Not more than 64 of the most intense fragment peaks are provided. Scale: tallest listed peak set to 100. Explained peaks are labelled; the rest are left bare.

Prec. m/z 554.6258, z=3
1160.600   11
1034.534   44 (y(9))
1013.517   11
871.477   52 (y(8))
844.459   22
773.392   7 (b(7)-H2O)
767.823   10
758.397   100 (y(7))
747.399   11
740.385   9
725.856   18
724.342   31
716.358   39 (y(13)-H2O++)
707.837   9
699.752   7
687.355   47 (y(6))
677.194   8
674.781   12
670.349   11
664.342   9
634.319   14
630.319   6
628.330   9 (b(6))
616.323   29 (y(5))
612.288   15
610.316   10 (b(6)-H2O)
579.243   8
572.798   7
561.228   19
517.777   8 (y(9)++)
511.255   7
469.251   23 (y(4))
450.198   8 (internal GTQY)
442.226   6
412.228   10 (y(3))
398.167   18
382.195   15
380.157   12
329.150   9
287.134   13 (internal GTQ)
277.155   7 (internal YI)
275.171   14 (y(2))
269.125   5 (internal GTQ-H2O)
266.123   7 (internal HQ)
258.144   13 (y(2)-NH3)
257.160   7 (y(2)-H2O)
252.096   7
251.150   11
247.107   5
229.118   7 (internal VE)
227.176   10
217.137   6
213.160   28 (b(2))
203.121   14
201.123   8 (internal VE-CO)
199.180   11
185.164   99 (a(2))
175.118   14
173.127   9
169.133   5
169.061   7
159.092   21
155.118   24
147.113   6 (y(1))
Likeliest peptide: LVEGTQYIAAFGHQK
Match confidence: almost certain, 99%
Elemental formula: C76H116N20O22
Share of listed intensity explained: 57%
Bond coverage: 10 of 14
Observed mass: 1660.856 Da
Order not fixed by the main ion series: L1-V2, E3-Q6

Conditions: The biological material was derived from Arabidopsis thaliana. Recorded for this sample: strain: PSB-D; material: cell suspension culture. Cleaved with trypsin. Acquisition was done on Q Exactive.